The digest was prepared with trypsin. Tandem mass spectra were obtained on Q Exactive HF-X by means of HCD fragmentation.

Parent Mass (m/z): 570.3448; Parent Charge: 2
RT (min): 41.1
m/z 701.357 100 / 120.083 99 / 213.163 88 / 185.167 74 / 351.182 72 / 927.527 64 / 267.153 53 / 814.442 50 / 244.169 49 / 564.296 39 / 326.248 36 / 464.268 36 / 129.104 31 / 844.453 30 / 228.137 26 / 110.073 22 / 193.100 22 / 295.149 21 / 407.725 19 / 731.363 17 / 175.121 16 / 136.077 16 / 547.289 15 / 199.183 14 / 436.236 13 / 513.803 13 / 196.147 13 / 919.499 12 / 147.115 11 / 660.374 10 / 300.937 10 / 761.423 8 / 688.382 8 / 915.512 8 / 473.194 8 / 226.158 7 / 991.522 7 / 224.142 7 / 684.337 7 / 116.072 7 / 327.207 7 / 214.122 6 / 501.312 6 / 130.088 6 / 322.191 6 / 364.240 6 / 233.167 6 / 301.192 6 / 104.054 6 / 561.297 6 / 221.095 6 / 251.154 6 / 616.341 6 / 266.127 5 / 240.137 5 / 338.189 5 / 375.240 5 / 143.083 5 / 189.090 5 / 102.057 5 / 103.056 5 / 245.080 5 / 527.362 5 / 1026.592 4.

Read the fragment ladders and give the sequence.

Precursor m/z 570.3448, charge 2+, neutral mass 1138.675 Da.

Here is the y series, read from the C-terminus and starting from water plus a proton (19.018):
y1 175.121: +156.103 = R
y2 322.191: +147.070 = F
y3 436.236: +114.045 = N
y4 564.296: +128.060 = Q
y5 701.357: +137.061 = H
y6 814.442: +113.085 = L/I
y7 927.527: +113.085 = L/I
y8 1026.592: +99.065 = V
Last y -> MH+ (whole peptide): 113.09 = L/I

b ladder from the N-terminus, baseline proton = 1.007:
b2 213.163: +212.156 = a gap that fits L/I + V (order open)
b3 326.248: +113.085 = L/I

Peptide match LVLIHQNFR; calc. mass 1138.661 Da. The ladders do not distinguish L from I.

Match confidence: almost certain
Interpreted peaks: y1 +R = 175.121, y2 +F = 322.191, y3 +N = 436.236, y4 +Q = 564.296, y5 +H = 701.357, y5^2 = 351.182, y6 +I = 814.442, y6^2 = 407.725, y7 +L = 927.527, y7^2 = 464.268, y8 +V = 1026.592, y8^2 = 513.803, b2 +LV = 213.163, b3 +L = 326.248, y5-17 = 684.337, a2 = 185.167, int IH = 251.154, int HQ = 266.127, int LIH = 364.240, imm H = 110.073, imm F = 120.083
Likely interfering peptide: FFLDDEKPK, 2+, precursor 569.80. Ions: y1 = 147.115, y2 = 244.169, b2 = 295.149, y4 = 501.312, y5 = 616.341, y6 = 731.363, y7 = 844.453, y8 = 991.522